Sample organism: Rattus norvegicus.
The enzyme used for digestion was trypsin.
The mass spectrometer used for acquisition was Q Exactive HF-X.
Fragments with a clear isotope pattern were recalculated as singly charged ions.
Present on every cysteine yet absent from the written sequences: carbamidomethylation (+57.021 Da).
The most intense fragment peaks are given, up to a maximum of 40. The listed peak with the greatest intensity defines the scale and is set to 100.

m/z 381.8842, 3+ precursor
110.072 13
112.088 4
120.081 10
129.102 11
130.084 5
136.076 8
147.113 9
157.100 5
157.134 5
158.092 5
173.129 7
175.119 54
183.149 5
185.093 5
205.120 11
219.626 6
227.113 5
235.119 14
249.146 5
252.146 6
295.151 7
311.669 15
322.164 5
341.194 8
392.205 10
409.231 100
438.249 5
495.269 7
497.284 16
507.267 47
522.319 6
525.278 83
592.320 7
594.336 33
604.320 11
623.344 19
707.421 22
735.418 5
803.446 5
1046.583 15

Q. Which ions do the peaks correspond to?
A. Imm-H at 110.07; Imm-R-NH3 at 112.09; a2+ at 157.10; y1-NH3+ at 158.09; y1+ at 175.12; b2+ at 185.09; y3++ at 205.12; b4++ at 219.63; PH internal at 235.12; y2-NH3+ at 295.15; b6++ at 311.67; b3+ at 341.19; y3-NH3+ at 392.21; y3+ at 409.23; b4+ at 438.25; a5+ at 497.28; b5-H2O+ at 507.27; y4+ at 522.32; b5+ at 525.28; b6-H2O+ at 604.32; a7+ at 707.42; b7+ at 735.42; y7+ at 803.45; y9+ at 1046.58

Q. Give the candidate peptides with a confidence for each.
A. PSRPSPLPHR, very high, 99%